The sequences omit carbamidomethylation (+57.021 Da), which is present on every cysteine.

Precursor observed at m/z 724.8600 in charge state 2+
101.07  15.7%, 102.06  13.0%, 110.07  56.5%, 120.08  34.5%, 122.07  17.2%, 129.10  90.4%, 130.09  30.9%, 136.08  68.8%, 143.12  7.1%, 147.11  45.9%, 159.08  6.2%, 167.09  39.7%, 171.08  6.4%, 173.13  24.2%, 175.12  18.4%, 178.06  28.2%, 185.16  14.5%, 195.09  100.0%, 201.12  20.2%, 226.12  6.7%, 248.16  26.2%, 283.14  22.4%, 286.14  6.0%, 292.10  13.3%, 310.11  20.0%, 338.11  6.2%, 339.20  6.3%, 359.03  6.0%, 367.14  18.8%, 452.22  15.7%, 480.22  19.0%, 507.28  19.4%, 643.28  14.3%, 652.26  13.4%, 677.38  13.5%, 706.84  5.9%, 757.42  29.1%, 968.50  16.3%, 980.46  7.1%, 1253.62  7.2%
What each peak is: 147.11: y1 +K | 248.16: y2 +T | 507.28: y5 +STA | 677.38: y7 +GL | 968.50: y9 +YQ | 1253.62: y12 +DGL | 195.09: b2 +GH | 310.11: b3 +D | 367.14: b4 +G | 480.22: b5 +L | 643.28: b6 +Y | 129.10: y1-18 | 130.09: y1-17 | 292.10: b3-18 | 167.09: a2 | 452.22: a5 | 173.13: int LS-28 | 201.12: int LS | 286.14: int DGL | 101.07: Q immonium | 110.07: H immonium | 136.08: Y immonium
Rank 1: GHDGLYQGLSTATK at M+1 - fairly high, 90%
Calculated mass: 1446.7103 Da; Explained intensity: 73%; Species: Homo sapiens; Precursor neutral mass: 1447.705 Da (M+1 peak); Order taken from the database: G1-H2, G8-L9, S10-A12

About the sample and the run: Sampled organism(s): Homo sapiens. Recorded for this sample: material: peripheral blood mononuclear cells; treatment: untreated control; extract: cytoplasmic proteins; method: LC-MS/MS, Q Exactive. Cleavage enzyme: trypsin. Ion dissociation was performed by HCD.